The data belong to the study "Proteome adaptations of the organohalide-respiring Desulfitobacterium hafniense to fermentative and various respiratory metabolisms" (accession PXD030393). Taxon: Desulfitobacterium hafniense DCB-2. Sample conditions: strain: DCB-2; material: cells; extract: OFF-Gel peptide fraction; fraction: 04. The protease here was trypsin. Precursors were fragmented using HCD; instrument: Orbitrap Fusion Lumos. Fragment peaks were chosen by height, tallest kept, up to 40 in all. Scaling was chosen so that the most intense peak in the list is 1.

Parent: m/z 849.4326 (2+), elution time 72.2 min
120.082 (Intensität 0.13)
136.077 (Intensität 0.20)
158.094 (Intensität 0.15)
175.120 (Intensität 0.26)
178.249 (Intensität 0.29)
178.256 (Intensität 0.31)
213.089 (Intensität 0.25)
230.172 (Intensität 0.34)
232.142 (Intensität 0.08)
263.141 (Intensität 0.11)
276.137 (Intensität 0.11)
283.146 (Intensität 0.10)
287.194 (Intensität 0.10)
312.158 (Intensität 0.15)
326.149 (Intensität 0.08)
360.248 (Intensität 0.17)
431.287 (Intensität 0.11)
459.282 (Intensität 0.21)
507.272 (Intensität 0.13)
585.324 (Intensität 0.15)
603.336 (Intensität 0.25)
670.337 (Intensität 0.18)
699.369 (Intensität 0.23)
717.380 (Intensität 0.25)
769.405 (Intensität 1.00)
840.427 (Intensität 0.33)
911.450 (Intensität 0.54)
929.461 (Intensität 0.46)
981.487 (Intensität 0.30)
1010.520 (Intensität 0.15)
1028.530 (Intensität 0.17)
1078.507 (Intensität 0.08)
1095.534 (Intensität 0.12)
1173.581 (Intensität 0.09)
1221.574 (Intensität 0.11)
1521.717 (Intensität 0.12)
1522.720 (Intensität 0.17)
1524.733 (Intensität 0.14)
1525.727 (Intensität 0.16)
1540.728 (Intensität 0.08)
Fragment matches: no assignments
Leading candidate: not identified